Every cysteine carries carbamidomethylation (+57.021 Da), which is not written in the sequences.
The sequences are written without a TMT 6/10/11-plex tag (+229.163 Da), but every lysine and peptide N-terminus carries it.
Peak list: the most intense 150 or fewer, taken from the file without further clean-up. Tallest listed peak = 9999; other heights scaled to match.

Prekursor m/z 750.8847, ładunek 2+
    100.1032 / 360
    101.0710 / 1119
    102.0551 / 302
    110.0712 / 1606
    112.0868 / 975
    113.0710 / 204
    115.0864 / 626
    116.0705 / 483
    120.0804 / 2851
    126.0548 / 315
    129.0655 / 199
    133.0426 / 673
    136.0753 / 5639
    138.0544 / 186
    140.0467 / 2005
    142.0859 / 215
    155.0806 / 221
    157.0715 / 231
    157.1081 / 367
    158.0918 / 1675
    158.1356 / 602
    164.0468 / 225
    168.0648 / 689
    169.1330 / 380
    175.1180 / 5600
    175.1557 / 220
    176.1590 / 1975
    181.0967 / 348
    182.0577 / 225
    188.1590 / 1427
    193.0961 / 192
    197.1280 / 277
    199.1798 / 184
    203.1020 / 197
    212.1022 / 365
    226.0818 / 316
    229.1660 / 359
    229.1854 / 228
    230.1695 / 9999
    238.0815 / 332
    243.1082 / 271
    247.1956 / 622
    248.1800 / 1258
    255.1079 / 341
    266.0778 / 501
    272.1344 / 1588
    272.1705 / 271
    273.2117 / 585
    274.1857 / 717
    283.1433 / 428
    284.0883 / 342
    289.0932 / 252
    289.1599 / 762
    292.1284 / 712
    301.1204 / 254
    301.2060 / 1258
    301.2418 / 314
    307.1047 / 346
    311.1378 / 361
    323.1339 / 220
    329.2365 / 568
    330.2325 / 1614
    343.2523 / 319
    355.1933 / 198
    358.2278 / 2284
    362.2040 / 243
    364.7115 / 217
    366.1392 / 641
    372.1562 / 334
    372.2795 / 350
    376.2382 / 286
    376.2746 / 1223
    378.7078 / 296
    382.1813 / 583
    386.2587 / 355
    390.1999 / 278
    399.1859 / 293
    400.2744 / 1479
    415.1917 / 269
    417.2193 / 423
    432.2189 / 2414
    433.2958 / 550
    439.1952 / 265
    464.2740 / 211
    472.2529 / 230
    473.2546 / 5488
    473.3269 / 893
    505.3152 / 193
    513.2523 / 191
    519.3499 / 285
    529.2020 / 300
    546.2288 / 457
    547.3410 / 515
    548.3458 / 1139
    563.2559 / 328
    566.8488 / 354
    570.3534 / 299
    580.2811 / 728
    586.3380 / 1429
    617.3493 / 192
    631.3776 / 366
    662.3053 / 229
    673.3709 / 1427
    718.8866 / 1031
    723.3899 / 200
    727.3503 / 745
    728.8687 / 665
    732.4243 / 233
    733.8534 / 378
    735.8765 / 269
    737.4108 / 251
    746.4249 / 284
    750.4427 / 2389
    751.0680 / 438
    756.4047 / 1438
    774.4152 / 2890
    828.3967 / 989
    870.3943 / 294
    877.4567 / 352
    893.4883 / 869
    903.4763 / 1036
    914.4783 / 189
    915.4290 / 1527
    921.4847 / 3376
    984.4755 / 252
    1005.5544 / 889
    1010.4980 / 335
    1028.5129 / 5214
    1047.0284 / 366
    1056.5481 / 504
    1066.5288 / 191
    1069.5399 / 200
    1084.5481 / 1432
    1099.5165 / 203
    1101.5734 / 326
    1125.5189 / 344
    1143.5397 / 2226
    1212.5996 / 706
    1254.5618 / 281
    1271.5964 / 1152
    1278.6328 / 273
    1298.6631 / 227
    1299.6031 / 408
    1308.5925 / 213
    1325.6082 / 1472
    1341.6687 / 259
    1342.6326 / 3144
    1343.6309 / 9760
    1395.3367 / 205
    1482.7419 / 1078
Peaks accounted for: y1 at 175.1180, y2 at 289.1599, y3 at 417.2193, y4 at 580.2811, y5 at 727.3503, y6 at 828.3967, y7 at 915.4290, y8 at 1028.5129, y9 at 1143.5397, b1 at 358.2278, b2 at 473.2546, b3 at 586.3380, b4 at 673.3709, b5 at 774.4152, b6 at 921.4847, b7 at 1084.5481, b8 at 1212.5996, y1-H2O at 157.1081, y1-NH3 at 158.0918, y2-NH3 at 272.1344, y4-NH3 at 563.2559, y8-H2O at 1010.4980, y9-H2O at 1125.5189, b5-H2O at 756.4047, b6-H2O at 903.4763, b7-H2O at 1066.5288, a1 at 330.2325, a5 at 746.4249, a6 at 893.4883, a7 at 1056.5481, int(QN) at 243.1082, int(FY-CO) at 283.1433, int(YQ) at 292.1284, int(FY) at 311.1378, int(FYQ) at 439.1952, Imm-Q at 101.0710, Imm-R-NH3 at 112.0868, Imm-F at 120.0804, Imm-Y at 136.0753, cleaved tag at 230.1695
First choice: QDLSTFYQNR (99%)
PTMs: only the fixed ones | Calculated monoisotopic mass: 1499.7571 Da | Mass error: -1.5 ppm | Matched intensity: 51% | Bonds covered: 9 of 9 | Protein match: Mitochondrial import receptor subunit TOM70 (NEMVEDRAFT_v1g234457, A7RTM1) | Measured neutral mass: 1499.755 Da | Order not shown by the fragments: none

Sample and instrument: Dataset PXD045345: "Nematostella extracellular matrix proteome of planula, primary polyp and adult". Sample species: Nematostella vectensis. Recorded for this sample: material: decellularized mesoglea (extracellular matrix). The enzyme used for digestion was trypsin. MS/MS acquired on Q Exactive.